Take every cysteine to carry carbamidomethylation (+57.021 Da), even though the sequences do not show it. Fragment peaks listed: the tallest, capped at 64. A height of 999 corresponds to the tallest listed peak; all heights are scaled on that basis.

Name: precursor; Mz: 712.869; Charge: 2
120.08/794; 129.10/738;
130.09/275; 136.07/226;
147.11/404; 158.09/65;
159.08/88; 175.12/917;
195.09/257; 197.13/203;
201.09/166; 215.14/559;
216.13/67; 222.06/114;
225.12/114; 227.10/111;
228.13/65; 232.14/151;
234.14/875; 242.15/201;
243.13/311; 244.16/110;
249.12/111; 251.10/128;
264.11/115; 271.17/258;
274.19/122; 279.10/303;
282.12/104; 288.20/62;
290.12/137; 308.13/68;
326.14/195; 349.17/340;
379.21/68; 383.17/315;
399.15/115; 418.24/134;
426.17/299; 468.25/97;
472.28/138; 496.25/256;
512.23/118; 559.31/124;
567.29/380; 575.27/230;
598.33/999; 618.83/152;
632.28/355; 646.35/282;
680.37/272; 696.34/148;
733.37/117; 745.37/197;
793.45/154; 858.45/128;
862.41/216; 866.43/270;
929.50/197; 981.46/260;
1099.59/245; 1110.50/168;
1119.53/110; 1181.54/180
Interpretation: STHGLAILGPEN(deam)SK
Estimated confidence: very high, 99%
Also possible: none close
Modified residues: deamidation on N12
Explained intensity: 41%
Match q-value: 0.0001
Peak annotations: y1+ (147.11), y2+ (234.14), y3+ (349.17), y5+ (575.27), y6+ (632.28), y7+ (745.37), y8+ (858.45), y9+ (929.50), y11+ (1099.59), y12++ (618.83), b3+ (326.14), b4+ (383.17), b5+ (496.25), b6+ (567.29), b7+ (680.37), b8+ (793.45), y1-H2O+ (129.10), y1-NH3+ (130.09), y2-H2O+ (216.13), b3-H2O+ (308.13), a5+ (468.25), int. GLA (242.15), int. HGLA (379.21), int. GPEN(deam) (399.15)

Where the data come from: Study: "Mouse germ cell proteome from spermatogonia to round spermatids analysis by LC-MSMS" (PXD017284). Species sampled: Mus musculus. Conditions of this sample: material: male germ cells; fraction: fraction 1. Protein cleavage by trypsin. Fragmentation by HCD; spectra measured on Q Exactive HF.